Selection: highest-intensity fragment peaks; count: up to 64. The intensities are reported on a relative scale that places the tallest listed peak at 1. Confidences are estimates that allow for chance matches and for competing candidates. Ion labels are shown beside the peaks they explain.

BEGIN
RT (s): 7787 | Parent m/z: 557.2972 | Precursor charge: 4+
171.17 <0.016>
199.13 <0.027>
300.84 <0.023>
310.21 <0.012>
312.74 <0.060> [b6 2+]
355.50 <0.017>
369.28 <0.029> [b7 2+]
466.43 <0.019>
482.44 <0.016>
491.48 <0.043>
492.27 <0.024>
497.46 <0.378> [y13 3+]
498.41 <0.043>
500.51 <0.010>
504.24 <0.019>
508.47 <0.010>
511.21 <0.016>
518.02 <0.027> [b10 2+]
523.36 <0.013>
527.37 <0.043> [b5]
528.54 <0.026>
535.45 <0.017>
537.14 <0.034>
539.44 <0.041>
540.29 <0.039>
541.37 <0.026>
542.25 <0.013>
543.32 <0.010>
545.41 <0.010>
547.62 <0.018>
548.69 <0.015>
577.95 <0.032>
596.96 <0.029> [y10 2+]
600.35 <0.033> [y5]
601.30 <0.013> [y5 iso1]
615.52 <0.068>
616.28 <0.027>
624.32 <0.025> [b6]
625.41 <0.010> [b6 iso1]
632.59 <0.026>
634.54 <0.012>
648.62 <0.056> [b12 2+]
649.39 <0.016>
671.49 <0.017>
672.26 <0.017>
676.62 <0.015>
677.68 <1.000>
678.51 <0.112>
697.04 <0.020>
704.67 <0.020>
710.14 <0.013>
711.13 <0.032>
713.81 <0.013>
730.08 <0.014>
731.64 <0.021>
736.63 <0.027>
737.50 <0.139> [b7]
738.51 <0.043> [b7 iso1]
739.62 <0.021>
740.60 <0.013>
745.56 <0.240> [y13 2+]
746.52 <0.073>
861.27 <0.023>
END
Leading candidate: KGEVLPLPEANFPSFPLPHH
Conf.: 99%
Lower-ranked matches: none found
Chemical formula: C106H156N26O27 | Monoisotopic mass: 2225.1633 Da | Bonds covered: 6 of 19 | Organism: Homo sapiens | Observed mass: 2225.160 Da | Termini: one end was not made by the enzyme | Order not shown by the fragments: K1-L5, P8-A10, N11-F12, P13-F15, P16-H20

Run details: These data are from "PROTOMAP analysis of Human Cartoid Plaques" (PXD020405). This sample is of Homo sapiens origin. The sample: material: carotid atherosclerotic plaque tissue; clinical group: carotid atherosclerosis; method: SDS-PAGE in-gel tryptic digest, label-free LC-MS/MS; fraction: gel band 1. Proteins were cut into peptides with trypsin. The fragments were produced by CID. Fragment tolerance: 0.5 m/z.